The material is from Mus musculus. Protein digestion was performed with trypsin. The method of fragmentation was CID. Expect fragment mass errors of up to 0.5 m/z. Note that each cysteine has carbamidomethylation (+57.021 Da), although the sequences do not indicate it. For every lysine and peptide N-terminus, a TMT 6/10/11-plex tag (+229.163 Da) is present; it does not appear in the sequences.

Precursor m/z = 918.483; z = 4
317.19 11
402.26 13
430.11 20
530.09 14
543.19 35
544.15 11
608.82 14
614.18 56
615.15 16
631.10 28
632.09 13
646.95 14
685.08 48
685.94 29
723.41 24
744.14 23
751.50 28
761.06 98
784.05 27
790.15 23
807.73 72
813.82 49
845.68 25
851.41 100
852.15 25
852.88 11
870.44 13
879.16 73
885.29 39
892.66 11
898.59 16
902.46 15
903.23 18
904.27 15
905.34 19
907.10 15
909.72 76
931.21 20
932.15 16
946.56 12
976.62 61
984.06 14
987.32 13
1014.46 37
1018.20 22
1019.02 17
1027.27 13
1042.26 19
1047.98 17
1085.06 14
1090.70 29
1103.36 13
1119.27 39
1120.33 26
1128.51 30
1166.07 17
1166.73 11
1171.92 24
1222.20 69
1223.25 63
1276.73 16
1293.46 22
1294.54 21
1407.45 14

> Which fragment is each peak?
317.19 b1, 402.26 y3, 530.09 y4, 631.10 y5, 632.09 y5 13C, 761.06 b16^3, 813.82 b18^3, 885.29 b20^3, 976.62 b22^3, 1014.46 b23^3, 1047.98 b24^3, 1090.70 b25^3, 1103.36 y17^2, 1119.27 y27^3 or y9, 1128.51 b26^3, 1171.92 y18^2, 1222.20 y19^2, 1276.73 b19^2

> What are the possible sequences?
SQEDLEIALTHKDDNISALTNCITQLNR, almost certain